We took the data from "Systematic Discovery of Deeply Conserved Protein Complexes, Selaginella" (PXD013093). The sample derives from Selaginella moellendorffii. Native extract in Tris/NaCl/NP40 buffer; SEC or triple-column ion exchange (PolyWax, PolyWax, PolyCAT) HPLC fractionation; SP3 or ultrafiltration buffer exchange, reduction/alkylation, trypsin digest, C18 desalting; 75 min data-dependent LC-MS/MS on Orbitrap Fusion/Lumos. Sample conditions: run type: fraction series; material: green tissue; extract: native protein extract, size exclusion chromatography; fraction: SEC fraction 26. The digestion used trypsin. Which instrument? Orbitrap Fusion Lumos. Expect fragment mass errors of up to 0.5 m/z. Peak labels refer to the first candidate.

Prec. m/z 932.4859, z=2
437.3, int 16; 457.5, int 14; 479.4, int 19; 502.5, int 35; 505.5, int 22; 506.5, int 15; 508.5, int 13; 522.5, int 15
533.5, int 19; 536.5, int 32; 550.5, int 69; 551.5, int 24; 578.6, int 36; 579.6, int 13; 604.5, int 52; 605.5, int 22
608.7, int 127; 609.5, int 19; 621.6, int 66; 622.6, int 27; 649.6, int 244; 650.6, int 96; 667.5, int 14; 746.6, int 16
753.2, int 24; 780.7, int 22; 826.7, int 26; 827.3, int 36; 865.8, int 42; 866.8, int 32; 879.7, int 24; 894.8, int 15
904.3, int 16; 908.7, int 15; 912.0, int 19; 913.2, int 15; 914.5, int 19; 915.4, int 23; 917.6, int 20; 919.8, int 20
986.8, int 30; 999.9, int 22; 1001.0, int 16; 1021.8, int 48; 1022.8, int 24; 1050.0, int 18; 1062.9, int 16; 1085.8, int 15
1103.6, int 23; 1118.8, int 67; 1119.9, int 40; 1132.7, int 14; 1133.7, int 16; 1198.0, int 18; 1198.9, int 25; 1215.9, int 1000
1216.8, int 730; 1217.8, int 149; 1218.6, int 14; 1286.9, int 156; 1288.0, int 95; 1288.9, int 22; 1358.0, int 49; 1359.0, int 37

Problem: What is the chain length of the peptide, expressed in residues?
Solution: 17 amino acid residues.

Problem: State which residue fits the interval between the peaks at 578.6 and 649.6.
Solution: The gap amounts to 71.0; the matching residue is alanine (A) at residue mass 71.0.

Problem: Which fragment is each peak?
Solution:
a5: 550.5
b5: 578.6
b5 isotope: 579.6
y5-NH3: 604.5
y5-NH3 isotope: 605.5
y11++: 608.7
y5: 621.6
y5 isotope: 622.6
b6: 649.6
b6 isotope: 650.6
y14++: 753.2
b10: 999.9
b10 isotope: 1001.0
y9: 1021.8
y9 isotope: 1022.8
y10: 1118.8
y10 isotope: 1119.9
y11-NH3: 1198.9
y11: 1215.9
y11 isotope: 1216.8
y12: 1286.9
y12 isotope: 1288.0
y13: 1358.0

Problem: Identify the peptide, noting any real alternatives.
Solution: VLFFAAPPGVEDDLFAR (firm, 99%)

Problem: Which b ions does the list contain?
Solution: b5, b6 and b10.

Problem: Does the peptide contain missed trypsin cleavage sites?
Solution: Zero.

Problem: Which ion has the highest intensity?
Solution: At m/z 1215.9 the ion is y11, which denotes the last 11 residues (PPGVEDDLFAR), charge 1+.

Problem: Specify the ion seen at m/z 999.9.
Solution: m/z: 999.9 | Ion: b10 | Description: the first 10 residues (VLFFAAPPGV), charge 1+